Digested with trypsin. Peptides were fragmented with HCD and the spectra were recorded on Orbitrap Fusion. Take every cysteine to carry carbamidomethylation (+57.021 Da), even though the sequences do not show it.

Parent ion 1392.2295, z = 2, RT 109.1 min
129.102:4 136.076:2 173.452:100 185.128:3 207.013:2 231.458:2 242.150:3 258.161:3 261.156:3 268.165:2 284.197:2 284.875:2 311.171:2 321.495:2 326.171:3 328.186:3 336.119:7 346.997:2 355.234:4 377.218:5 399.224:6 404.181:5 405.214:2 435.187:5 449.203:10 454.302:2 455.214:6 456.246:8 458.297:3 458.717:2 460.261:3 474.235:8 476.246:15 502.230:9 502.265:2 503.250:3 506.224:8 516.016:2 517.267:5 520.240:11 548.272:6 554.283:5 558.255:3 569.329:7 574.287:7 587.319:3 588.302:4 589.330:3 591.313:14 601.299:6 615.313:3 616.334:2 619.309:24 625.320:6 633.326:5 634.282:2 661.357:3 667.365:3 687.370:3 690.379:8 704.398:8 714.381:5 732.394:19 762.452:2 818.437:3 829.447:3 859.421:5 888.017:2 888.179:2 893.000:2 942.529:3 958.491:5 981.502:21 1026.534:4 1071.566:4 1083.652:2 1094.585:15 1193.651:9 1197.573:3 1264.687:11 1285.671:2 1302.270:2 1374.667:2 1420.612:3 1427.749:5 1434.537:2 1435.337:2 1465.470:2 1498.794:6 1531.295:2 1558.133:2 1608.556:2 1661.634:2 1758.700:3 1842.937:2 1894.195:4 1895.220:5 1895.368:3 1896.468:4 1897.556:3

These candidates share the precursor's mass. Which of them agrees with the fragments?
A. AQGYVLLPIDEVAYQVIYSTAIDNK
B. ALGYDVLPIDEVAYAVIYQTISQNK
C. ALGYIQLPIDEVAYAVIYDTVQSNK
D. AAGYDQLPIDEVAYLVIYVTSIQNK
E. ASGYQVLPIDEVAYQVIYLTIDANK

(B)
Looking at matched b and y ions, we get 2 for A, 22 for B, 5 for C, 3 for D and 2 for E.

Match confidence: 99%
Matched peaks: 261.156 y(2) | 476.246 y(4) | 589.330 y(5) | 690.379 y(6) | 818.437 y(7) | 981.502 y(8) | 1094.585 y(9) | 1193.651 y(10) | 1264.687 y(11) | 1427.749 y(12) | 714.381 y(12)++ | 1498.794 y(13) | 1026.534 y(18)++ | 185.128 b(2) | 242.150 b(3) | 405.214 b(4) | 520.240 b(5) | 619.309 b(6) | 732.394 b(7) | 829.447 b(8) | 942.529 b(9) | 1285.671 b(12) | 129.102 y(1)-H2O | 502.230 b(5)-H2O | 601.299 b(6)-H2O | 377.218 a(4) | 591.313 a(6) | 704.398 a(7) | 284.197 AVI internal | 326.171 PID internal | 328.186 DVL internal | 336.119 GYD internal | 435.187 GYDV internal | 449.203 LGYD internal | 455.214 PIDE internal | 554.283 PIDEV internal | 625.320 PIDEVA internal | 136.076 imm(Y)